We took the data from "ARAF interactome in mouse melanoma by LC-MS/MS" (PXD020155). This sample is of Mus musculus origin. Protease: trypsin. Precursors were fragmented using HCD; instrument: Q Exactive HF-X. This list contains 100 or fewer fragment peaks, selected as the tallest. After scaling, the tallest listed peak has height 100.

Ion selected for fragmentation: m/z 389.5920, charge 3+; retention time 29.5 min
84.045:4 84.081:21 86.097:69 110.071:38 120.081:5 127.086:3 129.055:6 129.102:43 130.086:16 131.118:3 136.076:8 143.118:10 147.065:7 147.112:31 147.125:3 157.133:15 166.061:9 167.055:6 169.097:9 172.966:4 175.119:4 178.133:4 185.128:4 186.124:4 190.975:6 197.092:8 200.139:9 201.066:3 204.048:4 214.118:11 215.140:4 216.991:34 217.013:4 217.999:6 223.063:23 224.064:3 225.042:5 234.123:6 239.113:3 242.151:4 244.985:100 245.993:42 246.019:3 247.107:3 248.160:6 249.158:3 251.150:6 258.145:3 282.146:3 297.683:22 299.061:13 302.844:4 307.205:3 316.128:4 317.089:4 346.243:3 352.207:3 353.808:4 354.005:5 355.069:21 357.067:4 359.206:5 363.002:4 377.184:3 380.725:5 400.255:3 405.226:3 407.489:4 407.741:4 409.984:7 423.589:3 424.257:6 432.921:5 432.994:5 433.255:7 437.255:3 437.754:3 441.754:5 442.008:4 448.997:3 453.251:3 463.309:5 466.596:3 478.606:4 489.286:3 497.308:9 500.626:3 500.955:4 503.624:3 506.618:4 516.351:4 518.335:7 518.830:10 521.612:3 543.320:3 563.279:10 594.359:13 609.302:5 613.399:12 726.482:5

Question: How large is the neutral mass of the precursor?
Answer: 1165.754 Da. Working: subtract the proton mass 1.00728 from the m/z, then multiply by 3.

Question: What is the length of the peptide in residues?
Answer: Peptide length = 11 residues.

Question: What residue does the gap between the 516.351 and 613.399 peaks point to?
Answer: Here the gap is 97.048, a match for proline (P) with its residue mass of 97.053.

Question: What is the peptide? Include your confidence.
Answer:
  IQAKLPGIAKK: almost certain, 98%

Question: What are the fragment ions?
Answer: immonium L/I = 86.097, y1-H2O = 129.102, y1 = 147.112, immonium K-NH3 = 84.081, y1-NH3 = 130.086, y6 = 613.399, y10-NH3++ = 518.830, b4-NH3 = 424.257, y9++ = 463.309, y7 = 726.482, immonium Q-NH3 = 84.045, y5 = 516.351, b2 = 242.151, y6++ = 307.205, y3 = 346.243